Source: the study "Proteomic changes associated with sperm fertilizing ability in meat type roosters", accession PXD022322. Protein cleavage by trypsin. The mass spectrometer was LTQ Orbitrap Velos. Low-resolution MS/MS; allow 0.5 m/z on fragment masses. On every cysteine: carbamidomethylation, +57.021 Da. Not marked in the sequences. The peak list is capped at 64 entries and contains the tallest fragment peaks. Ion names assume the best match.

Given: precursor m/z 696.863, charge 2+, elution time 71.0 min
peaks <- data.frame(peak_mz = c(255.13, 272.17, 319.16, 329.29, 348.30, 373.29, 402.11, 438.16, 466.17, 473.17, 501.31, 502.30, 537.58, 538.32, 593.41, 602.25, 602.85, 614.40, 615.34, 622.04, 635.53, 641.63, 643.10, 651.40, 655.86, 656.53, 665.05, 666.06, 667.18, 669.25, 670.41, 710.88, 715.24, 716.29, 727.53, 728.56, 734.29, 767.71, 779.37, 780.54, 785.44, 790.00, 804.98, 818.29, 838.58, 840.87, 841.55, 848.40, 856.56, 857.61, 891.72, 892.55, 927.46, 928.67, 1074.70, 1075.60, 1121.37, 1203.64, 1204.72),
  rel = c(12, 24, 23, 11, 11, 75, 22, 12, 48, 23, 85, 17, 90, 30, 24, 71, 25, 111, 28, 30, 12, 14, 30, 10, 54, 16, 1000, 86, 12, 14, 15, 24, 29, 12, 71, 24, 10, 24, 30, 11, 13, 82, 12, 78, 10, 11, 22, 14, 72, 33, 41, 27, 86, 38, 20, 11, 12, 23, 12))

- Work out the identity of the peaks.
  * 272.17 = y2
* 319.16 = b2
* 373.29 = y3
* 466.17 = b3
* 501.31 = y4
* 502.30 = y4 13C
* 537.58 = y9 2+
* 593.41 = y10-H2O 2+
* 614.40 = y5
* 615.34 = y5 13C
* 727.53 = y6
* 728.56 = y6 13C
* 779.37 = b6
* 780.54 = b6 13C
* 856.56 = y7
* 857.61 = y7 13C
* 927.46 = y8
* 1074.70 = y9
* 1075.60 = y9 13C
* 1203.64 = y10
* 1204.72 = y10 13C

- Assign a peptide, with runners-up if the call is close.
  (ac)-M(ox)EFAELIKTPR [99%]

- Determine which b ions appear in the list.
  b2, b3 and b6.

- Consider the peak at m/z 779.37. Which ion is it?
  The peak at m/z 779.37 comes from b6, that is, the first 6 residues (MEFAEL), charge 1+.